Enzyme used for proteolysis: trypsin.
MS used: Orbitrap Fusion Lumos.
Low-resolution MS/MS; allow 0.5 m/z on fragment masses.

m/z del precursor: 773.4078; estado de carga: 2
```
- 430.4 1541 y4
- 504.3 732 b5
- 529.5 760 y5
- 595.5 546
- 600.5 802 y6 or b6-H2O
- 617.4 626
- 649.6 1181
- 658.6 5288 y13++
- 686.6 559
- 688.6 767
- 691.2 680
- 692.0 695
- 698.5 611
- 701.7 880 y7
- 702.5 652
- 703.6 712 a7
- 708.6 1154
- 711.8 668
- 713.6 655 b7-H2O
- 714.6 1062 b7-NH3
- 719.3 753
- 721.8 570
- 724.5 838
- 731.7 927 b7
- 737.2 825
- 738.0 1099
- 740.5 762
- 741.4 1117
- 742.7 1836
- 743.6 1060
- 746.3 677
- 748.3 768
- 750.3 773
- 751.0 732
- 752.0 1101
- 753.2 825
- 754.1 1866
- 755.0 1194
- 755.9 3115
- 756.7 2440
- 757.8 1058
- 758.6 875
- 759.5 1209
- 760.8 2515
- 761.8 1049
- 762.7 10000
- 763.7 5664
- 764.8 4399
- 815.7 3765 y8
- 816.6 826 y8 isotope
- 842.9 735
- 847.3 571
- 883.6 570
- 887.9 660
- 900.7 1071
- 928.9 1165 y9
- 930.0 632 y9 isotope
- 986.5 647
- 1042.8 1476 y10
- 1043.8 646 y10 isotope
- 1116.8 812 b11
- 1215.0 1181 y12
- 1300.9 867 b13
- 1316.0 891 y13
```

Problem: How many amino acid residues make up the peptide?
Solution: 15 residues long.

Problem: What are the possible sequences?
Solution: MVTGDNINTAVAIAR, probability 99%